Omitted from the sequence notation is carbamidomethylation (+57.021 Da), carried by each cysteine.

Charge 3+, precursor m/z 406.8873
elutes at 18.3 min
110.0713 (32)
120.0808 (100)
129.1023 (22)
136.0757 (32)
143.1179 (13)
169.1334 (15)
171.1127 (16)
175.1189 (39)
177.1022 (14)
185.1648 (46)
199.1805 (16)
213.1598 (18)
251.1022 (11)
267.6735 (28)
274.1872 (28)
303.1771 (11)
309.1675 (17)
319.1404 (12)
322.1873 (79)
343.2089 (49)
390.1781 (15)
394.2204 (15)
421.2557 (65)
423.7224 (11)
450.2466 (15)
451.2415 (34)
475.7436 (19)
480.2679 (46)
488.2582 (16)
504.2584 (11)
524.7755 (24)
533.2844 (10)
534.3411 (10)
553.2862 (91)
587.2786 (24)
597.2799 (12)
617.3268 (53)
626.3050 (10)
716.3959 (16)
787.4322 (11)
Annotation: 175.1189: y1, 343.2089: y3, 480.2679: y4, 617.3268: y5, 309.1675: y5 2+, 716.3959: y6, 787.4322: y7, 394.2204: y7 2+, 451.2415: y8 2+, 524.7755: y9 2+, 553.2862: y10 2+, 171.1127: b2, 143.1179: a2, 319.1404: int GFN, 390.1781: int GFNA, 110.0713: immonium H, 120.0808: immonium F
Best hit: LGFNAVHHPAR
Match probability: 99%
Modifications: none
Calculated monoisotopic mass: 1217.6418 Da
Precursor error: -1.4 ppm
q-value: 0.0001

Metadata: Digestion of the proteins employed trypsin. The instrument in this experiment was Orbitrap Exploris 480; ions were fragmented by HCD.